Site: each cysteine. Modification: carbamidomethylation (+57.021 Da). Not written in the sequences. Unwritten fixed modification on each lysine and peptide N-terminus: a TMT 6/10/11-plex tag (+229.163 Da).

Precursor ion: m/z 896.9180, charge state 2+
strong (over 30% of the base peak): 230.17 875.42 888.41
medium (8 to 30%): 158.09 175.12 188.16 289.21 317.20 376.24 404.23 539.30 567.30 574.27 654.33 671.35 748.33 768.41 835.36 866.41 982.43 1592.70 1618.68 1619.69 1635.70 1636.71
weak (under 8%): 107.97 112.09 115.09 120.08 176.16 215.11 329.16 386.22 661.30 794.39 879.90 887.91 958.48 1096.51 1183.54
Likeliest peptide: SSYSR[Deamidated]FSSSGGGGGGGR
Reliability: 0.90
Competing matches: n/a
Mods: citrullination on R5; Monoisotopic mass: 1791.8339 Da; Protein: Keratin, type I cytoskeletal 9 (KRT9, P35527); Taxon: Homo sapiens; Precursor neutral mass: 1791.821 Da; Residues whose order the peaks leave open: none
Matched peaks: 112.09 is Imm-R-NH3, 120.08 is Imm-F, 158.09 is y1-NH3, 175.12 is y1, 215.11 is y2-NH3, 230.17 is intact tag, 289.21 is a1, 317.20 is b1, 329.16 is y4-NH3, 376.24 is a2, 386.22 is b2-H2O, 404.23 is b2, 539.30 is a3, 567.30 is b3, 574.27 is y8, 654.33 is b4, 661.30 is y9, 748.33 is y10, 794.39 is b5-NH3, 835.36 is y11, 887.91 is p-H2O 2+, 888.41 is p-NH3 2+, 958.48 is b6, 982.43 is y12

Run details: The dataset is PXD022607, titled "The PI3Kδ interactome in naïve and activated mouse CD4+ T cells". Sample origin: Mus musculus. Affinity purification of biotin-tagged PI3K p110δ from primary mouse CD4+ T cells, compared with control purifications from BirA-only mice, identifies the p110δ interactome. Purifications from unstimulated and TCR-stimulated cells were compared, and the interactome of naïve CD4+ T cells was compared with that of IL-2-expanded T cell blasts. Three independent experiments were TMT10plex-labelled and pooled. Conditions of this sample: material: CD4+ T cell blasts; extract: streptavidin affinity purification; mixed: p110δ-AviTag vs control pull-down, unstimulated vs TCR-stimulated. Digestion protease: trypsin. Mass spectrometer: Q Exactive Plus. Fragmentation method: HCD.